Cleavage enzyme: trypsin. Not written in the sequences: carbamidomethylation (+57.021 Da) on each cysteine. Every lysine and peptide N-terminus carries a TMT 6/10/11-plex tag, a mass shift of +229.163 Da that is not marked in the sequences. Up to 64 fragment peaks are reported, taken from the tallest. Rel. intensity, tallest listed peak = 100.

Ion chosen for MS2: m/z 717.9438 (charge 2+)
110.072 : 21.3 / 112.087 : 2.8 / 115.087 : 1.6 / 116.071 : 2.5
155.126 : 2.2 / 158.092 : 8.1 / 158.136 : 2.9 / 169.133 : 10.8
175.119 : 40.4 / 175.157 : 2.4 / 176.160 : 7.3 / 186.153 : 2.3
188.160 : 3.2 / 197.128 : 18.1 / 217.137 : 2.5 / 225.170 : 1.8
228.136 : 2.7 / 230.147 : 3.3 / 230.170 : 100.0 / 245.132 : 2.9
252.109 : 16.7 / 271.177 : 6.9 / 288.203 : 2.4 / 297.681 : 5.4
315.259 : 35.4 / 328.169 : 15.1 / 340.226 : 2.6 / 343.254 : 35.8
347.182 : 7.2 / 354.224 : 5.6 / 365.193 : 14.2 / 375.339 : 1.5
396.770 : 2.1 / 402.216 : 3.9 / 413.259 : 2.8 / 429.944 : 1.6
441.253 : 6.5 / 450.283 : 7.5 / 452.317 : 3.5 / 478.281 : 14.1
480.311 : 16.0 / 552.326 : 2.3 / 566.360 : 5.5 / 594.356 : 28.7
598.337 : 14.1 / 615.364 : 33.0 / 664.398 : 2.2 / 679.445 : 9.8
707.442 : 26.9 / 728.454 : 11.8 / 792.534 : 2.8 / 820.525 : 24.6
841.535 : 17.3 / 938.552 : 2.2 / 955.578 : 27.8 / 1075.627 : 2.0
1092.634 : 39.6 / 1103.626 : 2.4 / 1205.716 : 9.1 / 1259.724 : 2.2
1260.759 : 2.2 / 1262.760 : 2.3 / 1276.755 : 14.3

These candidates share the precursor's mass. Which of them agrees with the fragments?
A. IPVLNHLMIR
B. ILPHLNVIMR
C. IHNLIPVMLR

Choice C, IHNLIPVMLR.

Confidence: almost certain
Identified fragments: Imm-H 110.072, Imm-R-NH3 112.087, y1-NH3 158.092, int PV-CO 169.133, y1 175.119, int PV 197.128, int ML-CO 217.137, int NL 228.136, whole tag 230.170, int ML 245.132, int HN 252.109, y2-NH3 271.177, y2 288.203, a1 315.259, int PVM 328.169, b1 343.254, int HNL 365.193, y3-NH3 402.216, int IPVM 441.253, b6-H2O 2+ 450.283, a2 452.317, b2 480.311, a3 566.360, b3 594.356, y5-NH3 598.337, y5 615.364, a4 679.445, b4 707.442, y6 728.454, a5 792.534, b5 820.525, y7 841.535, y8-NH3 938.552, y8 955.578, y9 1092.634, b9 1260.759